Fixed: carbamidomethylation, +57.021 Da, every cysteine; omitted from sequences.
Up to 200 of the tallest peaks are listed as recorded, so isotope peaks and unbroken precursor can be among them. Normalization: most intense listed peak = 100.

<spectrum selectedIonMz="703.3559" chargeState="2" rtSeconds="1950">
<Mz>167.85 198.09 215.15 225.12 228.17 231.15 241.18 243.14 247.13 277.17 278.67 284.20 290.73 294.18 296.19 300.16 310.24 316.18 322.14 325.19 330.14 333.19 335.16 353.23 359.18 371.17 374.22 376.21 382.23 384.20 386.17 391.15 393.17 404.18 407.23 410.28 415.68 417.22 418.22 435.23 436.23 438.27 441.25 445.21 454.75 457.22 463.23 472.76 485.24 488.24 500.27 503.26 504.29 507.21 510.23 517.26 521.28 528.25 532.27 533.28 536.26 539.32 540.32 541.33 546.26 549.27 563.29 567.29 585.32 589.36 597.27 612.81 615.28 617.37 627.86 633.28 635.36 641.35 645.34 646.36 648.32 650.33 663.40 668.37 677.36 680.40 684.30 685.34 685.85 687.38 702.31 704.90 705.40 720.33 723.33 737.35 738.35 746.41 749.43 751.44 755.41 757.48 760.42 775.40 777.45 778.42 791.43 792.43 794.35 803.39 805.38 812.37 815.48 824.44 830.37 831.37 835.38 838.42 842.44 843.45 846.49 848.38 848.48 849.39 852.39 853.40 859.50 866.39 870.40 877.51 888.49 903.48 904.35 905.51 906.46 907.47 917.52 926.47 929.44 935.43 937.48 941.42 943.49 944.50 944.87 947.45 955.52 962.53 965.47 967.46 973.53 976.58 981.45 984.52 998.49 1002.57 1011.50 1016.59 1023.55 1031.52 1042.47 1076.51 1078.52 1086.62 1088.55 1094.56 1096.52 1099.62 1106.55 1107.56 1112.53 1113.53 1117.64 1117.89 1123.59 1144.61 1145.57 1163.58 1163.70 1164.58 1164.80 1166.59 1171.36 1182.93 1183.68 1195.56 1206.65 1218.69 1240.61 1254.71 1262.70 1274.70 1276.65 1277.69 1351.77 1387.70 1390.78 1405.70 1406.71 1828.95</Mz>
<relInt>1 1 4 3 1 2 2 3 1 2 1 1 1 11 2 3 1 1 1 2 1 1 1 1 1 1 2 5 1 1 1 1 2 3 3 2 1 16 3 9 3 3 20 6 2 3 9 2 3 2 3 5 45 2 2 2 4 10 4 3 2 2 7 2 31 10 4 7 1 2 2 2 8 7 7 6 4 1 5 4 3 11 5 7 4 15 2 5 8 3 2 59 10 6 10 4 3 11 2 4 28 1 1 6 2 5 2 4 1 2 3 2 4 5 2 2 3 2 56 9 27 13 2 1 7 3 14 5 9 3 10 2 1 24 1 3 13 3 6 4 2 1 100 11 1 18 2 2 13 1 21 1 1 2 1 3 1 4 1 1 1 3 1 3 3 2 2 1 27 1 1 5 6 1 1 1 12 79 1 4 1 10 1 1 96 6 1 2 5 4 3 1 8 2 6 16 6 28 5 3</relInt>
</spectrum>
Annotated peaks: y8 at 943.49, y10 at 1163.58, y7 at 842.44, b5-H2O at 546.26, precursor at 1405.70, y6 at 755.41, y9 at 1106.55, y3 at 441.25, b9-H2O at 947.45, b9 at 965.47, b8-H2O at 848.38, y10-H2O at 1145.57, y2 at 294.18, y8 13C at 944.50, a4 at 435.23, y7 13C at 843.45, b4 at 463.23, y11 at 1276.65, y5 at 668.37, y4 at 540.32, b6-H2O at 633.28, b7-H2O at 720.33, b4-H2O at 445.21, b11 at 1240.61, b8 at 866.39, y7-H2O at 824.44, precursor 13C at 1406.71, y10 13C at 1164.58, y9-H2O at 1088.55, a4 13C at 436.23, b2-H2O at 225.12, y8-NH3 at 926.47, int. TSSQ at 404.18, b3 at 300.16, y4 13C at 541.33, b10 at 1112.53, int. GYT at 322.14, b8-H2O 13C at 849.39, y9 13C at 1107.56
Ranked matches:
* ELGYTSSQVFKF [99%]
Modifications: none; Molecular formula: C66H96N14O20; Precursor mass error: +3.4 ppm; Explained intensity: 41%; Backbone bonds with an ion: 11 of 11; Measured neutral mass: 1404.697 Da
Probable co-eluting peptide: WTTVAPSVLFQR/2 at m/z 702.89, with y7 at 846.49, y8 at 917.52, y9 at 1016.59, y10 at 1117.64, y11 at 1218.69

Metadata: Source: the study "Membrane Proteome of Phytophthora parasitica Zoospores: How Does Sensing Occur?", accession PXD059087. The sample was prepared from Phytophthora nicotianae. Digestion was done with trypsin. The spectra were recorded on timsTOF Pro.